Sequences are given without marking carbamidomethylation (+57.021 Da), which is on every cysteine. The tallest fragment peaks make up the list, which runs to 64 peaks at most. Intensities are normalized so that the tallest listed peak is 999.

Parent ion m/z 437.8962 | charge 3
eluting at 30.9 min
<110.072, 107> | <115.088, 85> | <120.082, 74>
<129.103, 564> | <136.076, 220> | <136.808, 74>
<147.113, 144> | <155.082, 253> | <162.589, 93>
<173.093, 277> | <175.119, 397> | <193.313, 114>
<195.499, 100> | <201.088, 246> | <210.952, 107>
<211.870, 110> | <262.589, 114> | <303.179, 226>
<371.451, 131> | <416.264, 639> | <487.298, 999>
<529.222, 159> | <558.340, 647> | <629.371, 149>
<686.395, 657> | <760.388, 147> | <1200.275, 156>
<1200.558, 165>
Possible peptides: {"AEEAAGPGAAALQR": "99%"}
Modifications: none
Elemental formula: C54H90N18O20
Mass error: +6.8 ppm
Backbone bonds with an ion: 9 of 13
Taxon: Homo sapiens
Annotation: internal GP (155.082) | a2 (173.093) | y1 (175.119) | b2 (201.088) | y2 (303.179) | y3 (416.264) | y4 (487.298) | b6 (529.222) | y5 (558.340) | y6 (629.371) | y7 (686.395)

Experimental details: The sample comes from Homo sapiens. The peptides result from digestion with trypsin. Fragmentation technique: HCD.